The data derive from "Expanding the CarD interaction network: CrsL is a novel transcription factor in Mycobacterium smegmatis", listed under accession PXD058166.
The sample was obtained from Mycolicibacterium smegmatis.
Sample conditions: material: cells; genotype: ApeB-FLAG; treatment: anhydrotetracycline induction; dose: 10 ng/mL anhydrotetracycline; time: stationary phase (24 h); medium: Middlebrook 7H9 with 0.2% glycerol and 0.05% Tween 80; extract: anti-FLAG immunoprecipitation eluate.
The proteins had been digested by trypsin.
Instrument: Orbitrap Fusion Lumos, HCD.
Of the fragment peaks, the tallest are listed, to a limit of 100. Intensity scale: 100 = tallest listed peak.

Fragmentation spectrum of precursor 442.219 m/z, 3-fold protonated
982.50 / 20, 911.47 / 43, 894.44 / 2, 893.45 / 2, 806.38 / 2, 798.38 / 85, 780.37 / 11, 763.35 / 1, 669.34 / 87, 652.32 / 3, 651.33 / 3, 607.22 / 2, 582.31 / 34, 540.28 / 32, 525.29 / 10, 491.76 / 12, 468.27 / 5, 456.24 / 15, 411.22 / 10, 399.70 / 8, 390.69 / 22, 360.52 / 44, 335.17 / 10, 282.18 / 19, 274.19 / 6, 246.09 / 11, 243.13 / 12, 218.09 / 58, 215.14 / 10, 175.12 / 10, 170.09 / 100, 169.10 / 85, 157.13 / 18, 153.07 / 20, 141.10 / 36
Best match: NMPAIESGGGHVR (99%)
Mods: none
Elemental formula: C54H89N19O18S
Explained intensity: 83%
Cleavages seen: 10 of 12
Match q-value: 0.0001
Protein match: tRNA pseudouridine synthase A (truA, I7FGI9)
Protein positions: 11-23
Taxon: Mycolicibacterium smegmatis
Residues the ladder does not order: N1-M2, G10-H11
Peak labels:
- internal PA-CO, 141.10
- internal PA, 169.10
- y1, 175.12
- internal IE-CO, 215.14
- a2, 218.09
- internal IE, 243.13
- b2, 246.09
- y2, 274.19
- internal PAI, 282.18
- y7++, 335.17
- y11+++, 360.52
- y8-H2O++, 390.69
- y8++, 399.70
- internal PAIE, 411.22
- y9++, 456.24
- y4, 468.27
- y10++, 491.76
- y5, 525.29
- y11++, 540.28
- y6, 582.31
- y7-H2O, 651.33
- y7-NH3, 652.32
- y7, 669.34
- y8-H2O, 780.37
- y8, 798.38
- y9-H2O, 893.45
- y9-NH3, 894.44
- y9, 911.47
- y10, 982.50